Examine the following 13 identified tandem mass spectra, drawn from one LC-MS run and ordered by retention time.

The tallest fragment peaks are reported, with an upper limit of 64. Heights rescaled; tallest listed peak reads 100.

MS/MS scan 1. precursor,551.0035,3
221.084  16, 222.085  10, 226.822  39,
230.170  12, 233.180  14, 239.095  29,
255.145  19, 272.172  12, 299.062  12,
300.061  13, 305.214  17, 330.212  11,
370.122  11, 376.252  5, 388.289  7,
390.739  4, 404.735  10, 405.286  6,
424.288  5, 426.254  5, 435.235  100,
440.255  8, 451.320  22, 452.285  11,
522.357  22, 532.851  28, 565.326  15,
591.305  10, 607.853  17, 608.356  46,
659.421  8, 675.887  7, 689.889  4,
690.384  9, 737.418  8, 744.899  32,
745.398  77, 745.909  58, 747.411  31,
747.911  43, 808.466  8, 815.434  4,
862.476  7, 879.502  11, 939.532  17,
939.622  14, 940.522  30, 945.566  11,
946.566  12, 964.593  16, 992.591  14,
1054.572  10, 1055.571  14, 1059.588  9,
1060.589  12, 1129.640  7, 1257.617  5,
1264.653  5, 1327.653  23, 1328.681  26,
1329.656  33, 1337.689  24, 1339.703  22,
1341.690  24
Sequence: [TMTpro]-RFAEAIHAK[TMTpro] [0.90]
Annotated peaks: 305.214 whole tag; 330.212 y3^2; 404.735 b4^2; 440.255 b5^2; 451.320 y1; 522.357 y2; 565.326 b7^2; 659.421 y3; 808.466 b4; 862.476 b5-NH3; 879.502 b5; 964.593 a6; 992.591 b6; 1129.640 b7

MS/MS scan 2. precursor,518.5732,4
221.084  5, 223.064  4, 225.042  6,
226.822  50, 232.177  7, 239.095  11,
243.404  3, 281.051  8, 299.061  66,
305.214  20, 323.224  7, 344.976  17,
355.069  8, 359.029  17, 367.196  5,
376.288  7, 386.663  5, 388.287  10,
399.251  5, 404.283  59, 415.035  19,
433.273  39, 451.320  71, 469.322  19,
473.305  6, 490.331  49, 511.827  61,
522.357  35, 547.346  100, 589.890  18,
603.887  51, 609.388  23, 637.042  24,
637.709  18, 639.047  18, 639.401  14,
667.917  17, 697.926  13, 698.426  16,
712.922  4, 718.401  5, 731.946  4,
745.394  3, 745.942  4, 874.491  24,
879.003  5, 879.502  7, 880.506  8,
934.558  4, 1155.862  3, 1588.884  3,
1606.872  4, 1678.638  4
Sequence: [TMTpro]-K[TMTpro]AVDALAGQSAK[TMTpro] [0.99]
Annotated peaks: 305.214 whole tag; 451.320 y1; 511.827 b4^2; 522.357 y2; 547.346 b5^2; 603.887 b6^2; 609.388 y3; 639.401 b7^2; 667.917 b8^2; 731.946 b9^2

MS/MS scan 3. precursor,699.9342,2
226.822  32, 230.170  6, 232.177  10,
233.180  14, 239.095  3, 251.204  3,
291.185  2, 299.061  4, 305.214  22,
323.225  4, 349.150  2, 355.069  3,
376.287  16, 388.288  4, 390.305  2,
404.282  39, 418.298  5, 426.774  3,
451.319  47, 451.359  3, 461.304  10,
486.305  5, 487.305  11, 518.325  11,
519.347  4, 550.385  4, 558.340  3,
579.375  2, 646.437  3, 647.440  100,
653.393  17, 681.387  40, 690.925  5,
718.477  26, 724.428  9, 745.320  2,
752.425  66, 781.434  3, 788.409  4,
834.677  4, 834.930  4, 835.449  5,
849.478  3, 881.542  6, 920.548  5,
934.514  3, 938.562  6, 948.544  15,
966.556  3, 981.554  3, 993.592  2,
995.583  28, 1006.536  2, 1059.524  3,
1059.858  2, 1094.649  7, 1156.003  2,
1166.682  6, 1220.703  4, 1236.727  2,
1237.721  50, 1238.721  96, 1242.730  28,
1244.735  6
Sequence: [TMTpro]-VGGYAPVK[TMTpro] [0.99]
Annotated peaks: 305.214 whole tag; 349.150 GGYA internal; 376.287 a1; 404.282 b1; 451.319 y1; 461.304 b2; 518.325 b3; 550.385 y2; 647.440 y3; 653.393 a4; 681.387 b4; 690.925 prec-H2O^2; 718.477 y4; 724.428 a5; 752.425 b5; 849.478 b6; 881.542 y5; 920.548 a7; 938.562 y6; 948.544 b7; 995.583 y7

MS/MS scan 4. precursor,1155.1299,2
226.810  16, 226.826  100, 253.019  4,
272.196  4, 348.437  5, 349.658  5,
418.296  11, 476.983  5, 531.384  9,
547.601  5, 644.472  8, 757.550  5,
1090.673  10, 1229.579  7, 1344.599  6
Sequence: [TMTpro]-ILILHADHEQNASTSTVR [0.90]
Annotated peaks: 418.296 b1; 531.384 b2; 644.472 b3; 757.550 b4; 1229.579 y11; 1344.599 y12

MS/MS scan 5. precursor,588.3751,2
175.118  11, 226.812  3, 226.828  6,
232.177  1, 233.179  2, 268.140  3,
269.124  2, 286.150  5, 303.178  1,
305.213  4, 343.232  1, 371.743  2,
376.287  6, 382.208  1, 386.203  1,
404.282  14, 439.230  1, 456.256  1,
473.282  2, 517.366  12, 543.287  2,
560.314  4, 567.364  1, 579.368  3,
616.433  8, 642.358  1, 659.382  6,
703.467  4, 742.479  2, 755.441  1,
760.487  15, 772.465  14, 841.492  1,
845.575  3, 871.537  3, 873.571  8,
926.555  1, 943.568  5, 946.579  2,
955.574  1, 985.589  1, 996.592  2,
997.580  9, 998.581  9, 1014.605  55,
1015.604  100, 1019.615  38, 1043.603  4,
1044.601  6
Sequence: [TMTpro]-VIVSGLQR [0.98]
Annotated peaks: 175.118 y1; 286.150 y2-NH3; 303.178 y2; 305.213 whole tag; 376.287 a1; 386.203 SGLQ internal; 404.282 b1; 456.256 y4-NH3; 473.282 y4; 517.366 b2; 543.287 y5-NH3; 560.314 y5; 579.368 prec-H2O^2; 616.433 b3; 642.358 y6-NH3; 659.382 y6; 703.467 b4; 742.479 b5-H2O; 755.441 y7-NH3; 760.487 b5; 772.465 y7; 845.575 a6; 873.571 b6

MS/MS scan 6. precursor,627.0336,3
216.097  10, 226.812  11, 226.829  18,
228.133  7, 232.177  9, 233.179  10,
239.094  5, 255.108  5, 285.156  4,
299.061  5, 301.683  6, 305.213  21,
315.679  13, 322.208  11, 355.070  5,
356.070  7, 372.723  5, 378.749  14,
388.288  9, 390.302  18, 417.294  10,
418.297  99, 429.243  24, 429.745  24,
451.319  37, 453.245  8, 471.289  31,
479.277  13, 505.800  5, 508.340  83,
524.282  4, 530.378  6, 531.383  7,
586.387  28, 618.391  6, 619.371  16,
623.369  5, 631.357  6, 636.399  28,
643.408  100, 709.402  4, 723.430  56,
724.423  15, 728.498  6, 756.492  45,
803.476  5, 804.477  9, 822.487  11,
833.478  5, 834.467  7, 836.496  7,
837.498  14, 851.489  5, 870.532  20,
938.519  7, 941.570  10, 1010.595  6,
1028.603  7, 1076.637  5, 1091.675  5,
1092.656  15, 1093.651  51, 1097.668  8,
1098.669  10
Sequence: [TMTpro]-LPAGLNASQSQGK[TMTpro] [0.99]
Annotated peaks: 216.097 SQ internal; 228.133 LN internal; 285.156 GLN internal; 305.213 whole tag; 390.302 a1; 418.297 b1; 451.319 y1; 453.245 PAGLN internal; 508.340 y2; 524.282 PAGLNA internal; 586.387 b3; 618.391 y3-H2O; 619.371 y3-NH3; 636.399 y3; 643.408 b4; 723.430 y4; 728.498 a5; 756.492 b5; 833.478 y5-H2O; 834.467 y5-NH3; 851.489 y5; 870.532 b6; 938.519 y6; 941.570 b7; 1010.595 b8-H2O; 1028.603 b8

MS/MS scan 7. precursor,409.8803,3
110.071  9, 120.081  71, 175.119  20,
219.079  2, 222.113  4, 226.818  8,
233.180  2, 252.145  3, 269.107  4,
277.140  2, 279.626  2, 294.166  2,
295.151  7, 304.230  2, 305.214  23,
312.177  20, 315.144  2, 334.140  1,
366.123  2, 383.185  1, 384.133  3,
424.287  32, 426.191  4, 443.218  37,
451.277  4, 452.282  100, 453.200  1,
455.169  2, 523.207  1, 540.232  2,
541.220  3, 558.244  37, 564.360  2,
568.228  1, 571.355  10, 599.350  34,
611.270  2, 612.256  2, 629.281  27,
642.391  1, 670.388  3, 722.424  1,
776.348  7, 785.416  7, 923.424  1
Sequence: [TMTpro]-FFADMHR [0.99]
Annotated peaks: 110.071 imm. H; 120.081 imm. F; 175.119 y1; 222.113 y3^2; 269.107 MH internal; 279.626 y4^2; 294.166 y2-H2O; 295.151 y2-NH3; 305.214 whole tag; 312.177 y2; 315.144 y5^2; 334.140 FAD internal; 384.133 DMH internal; 424.287 a1; 426.191 y3-NH3; 443.218 y3; 452.282 b1; 455.169 ADMH internal; 540.232 y4-H2O; 541.220 y4-NH3; 558.244 y4; 571.355 a2; 599.350 b2; 611.270 y5-H2O; 612.256 y5-NH3; 629.281 y5; 642.391 a3; 670.388 b3; 776.348 y6; 785.416 b4

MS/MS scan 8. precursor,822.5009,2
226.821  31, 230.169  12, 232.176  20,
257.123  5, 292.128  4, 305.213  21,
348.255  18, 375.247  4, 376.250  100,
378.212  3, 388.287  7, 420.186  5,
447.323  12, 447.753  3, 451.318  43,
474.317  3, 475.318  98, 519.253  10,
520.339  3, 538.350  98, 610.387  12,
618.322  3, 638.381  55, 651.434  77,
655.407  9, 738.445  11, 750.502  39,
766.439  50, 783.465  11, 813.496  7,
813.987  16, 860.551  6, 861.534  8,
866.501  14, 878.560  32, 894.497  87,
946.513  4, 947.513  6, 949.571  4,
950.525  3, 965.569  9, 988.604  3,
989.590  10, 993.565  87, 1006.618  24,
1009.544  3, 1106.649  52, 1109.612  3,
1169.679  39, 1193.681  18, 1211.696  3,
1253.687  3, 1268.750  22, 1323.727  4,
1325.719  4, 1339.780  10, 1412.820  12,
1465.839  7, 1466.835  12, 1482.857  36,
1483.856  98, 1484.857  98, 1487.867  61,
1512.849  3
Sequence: [TMTpro]-AVYQQVISK[TMTpro] [0.99]
Annotated peaks: 257.123 QQ internal; 292.128 YQ internal; 305.213 whole tag; 348.255 a1; 376.250 b1; 420.186 YQQ internal; 447.323 a2; 451.318 y1; 475.318 b2; 519.253 VYQQ internal; 520.339 y2-H2O; 538.350 y2; 610.387 a3; 638.381 b3; 651.434 y3; 738.445 a4; 750.502 y4; 766.439 b4; 813.496 prec-H2O^2; 813.987 prec-NH3^2; 860.551 y5-H2O; 861.534 y5-NH3; 866.501 a5; 878.560 y5; 894.497 b5; 965.569 a6; 988.604 y6-H2O; 989.590 y6-NH3; 993.565 b6; 1006.618 y6; 1106.649 b7; 1169.679 y7; 1193.681 b8; 1268.750 y8

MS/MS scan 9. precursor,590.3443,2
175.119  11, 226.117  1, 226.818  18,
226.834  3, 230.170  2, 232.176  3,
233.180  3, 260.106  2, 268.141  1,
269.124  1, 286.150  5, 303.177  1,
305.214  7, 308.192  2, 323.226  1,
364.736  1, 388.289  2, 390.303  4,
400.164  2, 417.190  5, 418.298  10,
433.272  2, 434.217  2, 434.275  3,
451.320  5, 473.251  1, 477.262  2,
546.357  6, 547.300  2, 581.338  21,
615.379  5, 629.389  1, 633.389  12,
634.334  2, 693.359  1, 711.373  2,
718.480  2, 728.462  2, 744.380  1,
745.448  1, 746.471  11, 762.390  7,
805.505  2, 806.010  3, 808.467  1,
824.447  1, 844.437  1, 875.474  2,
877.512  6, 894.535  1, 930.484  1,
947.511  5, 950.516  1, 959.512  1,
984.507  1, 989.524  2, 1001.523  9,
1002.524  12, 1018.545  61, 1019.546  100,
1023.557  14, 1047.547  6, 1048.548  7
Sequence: [TMTpro]-IQSLMQR [0.99]
Annotated peaks: 175.119 y1; 286.150 y2-NH3; 303.177 y2; 305.214 whole tag; 390.303 a1; 417.190 y3-NH3; 418.298 b1; 434.217 y3; 546.357 b2; 547.300 y4; 581.338 prec-H2O^2; 615.379 b3-H2O; 633.389 b3; 634.334 y5; 718.480 a4; 728.462 b4-H2O; 744.380 y6-H2O; 746.471 b4; 762.390 y6; 877.512 b5

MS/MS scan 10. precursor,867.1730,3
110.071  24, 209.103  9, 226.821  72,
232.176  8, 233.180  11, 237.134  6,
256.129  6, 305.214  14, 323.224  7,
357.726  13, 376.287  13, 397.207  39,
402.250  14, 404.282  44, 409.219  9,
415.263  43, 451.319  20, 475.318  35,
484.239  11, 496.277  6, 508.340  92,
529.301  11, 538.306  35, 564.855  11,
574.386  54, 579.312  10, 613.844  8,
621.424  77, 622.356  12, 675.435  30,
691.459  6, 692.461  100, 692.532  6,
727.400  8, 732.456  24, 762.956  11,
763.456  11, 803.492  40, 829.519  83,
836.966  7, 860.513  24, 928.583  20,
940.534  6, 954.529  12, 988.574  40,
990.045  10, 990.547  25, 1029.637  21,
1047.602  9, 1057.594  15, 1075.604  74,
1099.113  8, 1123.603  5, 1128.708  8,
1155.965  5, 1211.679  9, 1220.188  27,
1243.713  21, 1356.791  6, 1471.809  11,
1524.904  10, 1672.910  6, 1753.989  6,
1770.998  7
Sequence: [TMTpro]-VAVTGAGQSPALDVTVHAIGK[TMTpro] [0.99]
Annotated peaks: 110.071 imm. H; 209.103 HA internal; 237.134 VH internal; 256.129 SPA internal; 305.214 whole tag; 376.287 a1; 397.207 PALD internal; 404.282 b1; 409.219 TVHA internal; 415.263 y5^2; 451.319 y1; 475.318 b2; 496.277 PALDV internal; 508.340 y2; 564.855 y8^2; 574.386 b3; 621.424 y3; 675.435 b4; 692.461 y4; 732.456 b5; 762.956 y12^2; 763.456 y12^2 M+1; 803.492 b6; 829.519 y5; 860.513 b7; 928.583 y6; 954.529 b17^2; 988.574 b8; 990.045 b18^2; 1029.637 y7; 1047.602 a9; 1057.594 b9-H2O; 1075.604 b9; 1128.708 y8; 1471.809 b13; 1524.904 y12; 1770.998 b16

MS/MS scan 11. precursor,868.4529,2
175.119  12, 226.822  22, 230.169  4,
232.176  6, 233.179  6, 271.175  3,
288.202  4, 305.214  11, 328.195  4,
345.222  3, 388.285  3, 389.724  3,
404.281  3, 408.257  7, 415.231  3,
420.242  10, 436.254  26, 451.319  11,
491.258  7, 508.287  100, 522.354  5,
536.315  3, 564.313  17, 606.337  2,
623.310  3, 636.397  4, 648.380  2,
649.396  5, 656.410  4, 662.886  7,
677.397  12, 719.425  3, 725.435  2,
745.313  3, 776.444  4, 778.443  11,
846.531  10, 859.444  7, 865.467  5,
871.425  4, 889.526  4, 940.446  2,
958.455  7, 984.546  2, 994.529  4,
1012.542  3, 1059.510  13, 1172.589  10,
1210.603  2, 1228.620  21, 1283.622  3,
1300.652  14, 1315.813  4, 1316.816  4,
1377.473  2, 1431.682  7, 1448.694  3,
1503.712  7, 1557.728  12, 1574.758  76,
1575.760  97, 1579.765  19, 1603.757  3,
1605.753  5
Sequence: [TMTpro]-MQLTSFTDYGLR [0.99]
Annotated peaks: 175.119 y1; 271.175 y2-NH3; 288.202 y2; 305.214 whole tag; 328.195 y3-NH3; 345.222 y3; 408.257 a1; 436.254 b1; 491.258 y4-NH3; 508.287 y4; 536.315 a2; 564.313 b2; 623.310 y5; 649.396 a3; 677.397 b3; 778.443 b4; 859.444 prec-H2O^2; 865.467 b5; 871.425 y7; 940.446 y8-H2O; 958.455 y8; 984.546 a6; 994.529 b6-H2O; 1012.542 b6; 1059.510 y9; 1172.589 y10; 1210.603 b8-H2O; 1228.620 b8; 1283.622 y11-NH3; 1300.652 y11; 1431.682 b10-NH3; 1448.694 b10

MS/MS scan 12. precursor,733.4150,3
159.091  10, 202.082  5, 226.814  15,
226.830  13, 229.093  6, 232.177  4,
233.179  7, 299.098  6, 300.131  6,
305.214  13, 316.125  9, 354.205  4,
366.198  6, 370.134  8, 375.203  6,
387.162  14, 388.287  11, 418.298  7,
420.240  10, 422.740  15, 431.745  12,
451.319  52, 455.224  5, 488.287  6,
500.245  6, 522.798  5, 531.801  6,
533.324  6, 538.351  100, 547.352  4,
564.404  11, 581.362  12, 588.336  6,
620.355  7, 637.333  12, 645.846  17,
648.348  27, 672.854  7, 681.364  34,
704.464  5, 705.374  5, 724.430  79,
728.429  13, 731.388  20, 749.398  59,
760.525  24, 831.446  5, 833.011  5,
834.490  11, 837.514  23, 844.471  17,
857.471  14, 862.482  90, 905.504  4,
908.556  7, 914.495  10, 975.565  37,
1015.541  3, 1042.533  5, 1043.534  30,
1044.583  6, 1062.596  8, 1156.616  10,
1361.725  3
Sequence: [TMTpro]-DIDTLISNNALWSK[TMTpro] [0.99]
Annotated peaks: 159.091 imm. W; 202.082 SN internal; 229.093 NN internal; 300.131 NNA internal; 305.214 whole tag; 316.125 SNN internal; 354.205 y3-NH3^2; 387.162 SNNA internal; 420.240 b1; 451.319 y1; 533.324 b2; 538.351 y2; 620.355 a3; 648.348 b3; 724.430 y3; 731.388 b4-H2O; 749.398 b4; 834.490 a5; 837.514 y4; 844.471 b5-H2O; 862.482 b5; 908.556 y5; 975.565 b6; 1044.583 b7-H2O; 1062.596 b7; 1361.725 b10
Likely interfering peptide: [TMTpro]-LYFEGELIDAATNK[TMTpro]PVIK[TMTpro] (4+, m/z 734.18): 564.404 y2; 581.362 b2; 728.429 b3; 760.525 y4; 857.471 b4; 914.495 b5; 1043.534 b6; 1156.616 b7

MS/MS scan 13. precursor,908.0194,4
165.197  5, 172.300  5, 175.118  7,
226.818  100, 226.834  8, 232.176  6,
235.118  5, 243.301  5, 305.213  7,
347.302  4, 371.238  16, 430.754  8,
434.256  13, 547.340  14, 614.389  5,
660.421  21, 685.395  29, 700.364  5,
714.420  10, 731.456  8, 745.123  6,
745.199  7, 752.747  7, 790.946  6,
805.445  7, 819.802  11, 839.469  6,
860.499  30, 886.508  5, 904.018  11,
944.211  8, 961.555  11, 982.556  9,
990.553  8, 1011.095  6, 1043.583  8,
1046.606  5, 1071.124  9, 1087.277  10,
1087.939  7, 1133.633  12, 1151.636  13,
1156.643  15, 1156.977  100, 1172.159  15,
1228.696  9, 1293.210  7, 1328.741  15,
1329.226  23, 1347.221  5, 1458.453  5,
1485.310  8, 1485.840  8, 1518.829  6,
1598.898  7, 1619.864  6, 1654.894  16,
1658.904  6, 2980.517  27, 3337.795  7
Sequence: [TMTpro]-ELLAEIAELSDK[TMTpro]VTFK[TMTpro]EDNSLPVR [0.99]
Annotated peaks: 175.118 y1; 305.213 whole tag; 371.238 y3; 434.256 b1; 547.340 b2; 660.421 b3; 685.395 y6; 714.420 y13^3; 731.456 b4; 805.445 y11^2; 860.499 b5; 990.553 y21^3; 1071.124 y13^2; 1172.159 y15^2; 1228.696 y16^2; 1293.210 y17^2; 1328.741 y18^2; 1485.310 y21^2; 3337.795 b22-H2O

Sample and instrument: Enzyme: trypsin. Note that the instrument was Orbitrap Fusion Lumos.